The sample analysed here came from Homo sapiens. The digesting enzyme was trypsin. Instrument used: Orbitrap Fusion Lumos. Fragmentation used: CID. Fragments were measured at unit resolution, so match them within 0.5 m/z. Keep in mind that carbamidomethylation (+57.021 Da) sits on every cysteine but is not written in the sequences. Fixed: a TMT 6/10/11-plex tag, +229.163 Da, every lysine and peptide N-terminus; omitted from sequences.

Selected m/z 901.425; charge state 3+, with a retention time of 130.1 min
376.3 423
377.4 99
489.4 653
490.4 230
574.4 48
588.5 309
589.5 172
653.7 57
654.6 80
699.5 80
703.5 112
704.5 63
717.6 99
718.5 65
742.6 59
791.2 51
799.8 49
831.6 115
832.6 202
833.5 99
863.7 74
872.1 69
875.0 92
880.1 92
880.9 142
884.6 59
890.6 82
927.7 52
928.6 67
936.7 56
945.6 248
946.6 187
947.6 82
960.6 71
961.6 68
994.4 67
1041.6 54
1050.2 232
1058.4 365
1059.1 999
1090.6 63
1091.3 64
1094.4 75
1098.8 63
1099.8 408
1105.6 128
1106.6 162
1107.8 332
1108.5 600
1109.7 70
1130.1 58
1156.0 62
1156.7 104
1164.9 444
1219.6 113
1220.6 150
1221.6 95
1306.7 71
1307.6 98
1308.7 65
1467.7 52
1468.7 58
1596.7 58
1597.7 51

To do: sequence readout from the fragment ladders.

For the precursor at m/z 901.425 in charge state 3+, the neutral mass is 2701.253 Da.

Reading from the C-terminal end, the y series starts at water plus a proton (19.018):
y1 376.3: +357.3 = K(+229.16)
y2 489.4: +113.1 = L/I
y3 588.5: +99.1 = V
y4 717.6: +129.1 = E
y5 831.6: +114.0 = N
y6 960.6: +129.0 = E
Gap from the last y ion to MH+: 1741.7 = a stretch that the mass alone does not identify

Here is the b series, read from the N-terminus and starting from a proton (1.007):
b ion 574.4: +573.4 = a stretch that the mass alone does not identify
b ion 703.5: +129.1 = E
b ion 832.6: +129.1 = E
b ion 945.6: +113.0 = L/I
b ion 1105.6: +160.0 = C(+57.02)
b ion 1219.6: +114.0 = N
b ion 1306.7: +87.1 = S

b 1306.7 plus y 960.6 differs from the neutral mass plus two protons by 436.0 = a stretch that the mass alone does not identify

These singly charged ions give only part of the sequence: [gap 573.4]EELCNS[gap 436.0]ENEVLK. L = Leu or Ile.

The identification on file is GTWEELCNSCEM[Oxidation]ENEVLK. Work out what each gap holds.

573.4 Da is [TMT6plex]-GTW, whose residues add up to 573.311.
436.0 Da is C[Carbamidomethyl]EM[Oxidation], whose residues add up to 436.109.
Calculated mass 2701.244 Da; observed 2701.253 Da.

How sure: near certain, 99%
What each peak is: 376.3 y1 | 377.4 y1 iso1 | 489.4 y2 | 490.4 y2 iso1 | 574.4 b3 | 588.5 y3 | 703.5 b4 | 704.5 b4 iso1 | 717.6 y4 | 742.6 y10^2 | 831.6 y5 | 832.6 b5 | 833.5 b5 iso1 | 872.1 b12^2 | 945.6 b6 | 946.6 b6 iso1 | 960.6 y6 | 1058.4 b15^2 | 1090.6 y7-NH3 | 1105.6 b7 | 1107.8 y7 or b16^2 | 1219.6 b8 | 1306.7 b9